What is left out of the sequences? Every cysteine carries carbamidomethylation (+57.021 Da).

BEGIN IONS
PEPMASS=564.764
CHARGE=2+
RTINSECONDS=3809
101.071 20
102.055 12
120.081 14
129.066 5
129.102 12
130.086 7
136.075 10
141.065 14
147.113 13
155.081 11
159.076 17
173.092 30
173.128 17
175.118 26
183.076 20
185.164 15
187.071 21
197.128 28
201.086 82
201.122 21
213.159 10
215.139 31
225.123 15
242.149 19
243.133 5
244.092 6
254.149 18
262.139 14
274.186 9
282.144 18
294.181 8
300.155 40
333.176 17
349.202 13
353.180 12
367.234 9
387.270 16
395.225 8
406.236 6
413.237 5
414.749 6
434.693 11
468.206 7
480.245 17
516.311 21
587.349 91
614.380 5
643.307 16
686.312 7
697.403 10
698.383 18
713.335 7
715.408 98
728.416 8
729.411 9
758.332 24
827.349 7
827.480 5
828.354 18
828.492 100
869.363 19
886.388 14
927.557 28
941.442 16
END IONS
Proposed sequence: ELQDYFADK
Probability correct: 99%
Other contenders: none
Modified residues: none; Elemental formula: C51H73N11O18; Theoretical neutral mass: 1127.5135 Da; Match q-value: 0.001; Precursor neutral mass: 1127.513 Da; Stretches of unproven order: E1-L2
Fragment matches: immonium Q = 101.071; a(1) = 102.055; immonium F = 120.081; y(1)-H2O = 129.102; y(1)-NH3 = 130.086; immonium Y = 136.075; y(1) = 147.113; a(2) = 215.139; b(2)-H2O = 225.123; b(2) = 243.133; y(2) = 262.139; y(3) = 333.176; b(3)-H2O = 353.180; y(7)-H2O^2 = 434.693; b(4)-H2O = 468.206; y(4) = 480.245; y(5) = 643.307; y(6) = 758.332; y(7)-NH3 = 869.363; y(7) = 886.388
Probably mixed in: EAVLQAELVR, charge 2, m/z 564.32; its peaks: y(1) = 175.118; b(2) = 201.086; y(2) = 274.186; b(3) = 300.155; y(3) = 387.270; b(4) = 413.237; y(4) = 516.311; y(5) = 587.349; y(6) = 715.408; y(7) = 828.492; y(8) = 927.557

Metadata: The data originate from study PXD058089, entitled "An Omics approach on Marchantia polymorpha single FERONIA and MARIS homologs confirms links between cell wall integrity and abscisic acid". Taxon: Marchantia polymorpha. The sample: run type: fraction series; material: thallus with rhizoids; pooled conditions: Tak-1, Tak-2, Mpfer-1, Mpmri-1; extract: strong cation exchange fractionation; fraction: SCX fraction 5. Proteins were cut into peptides with trypsin. MS2 spectra: HCD, acquired on Q Exactive Plus.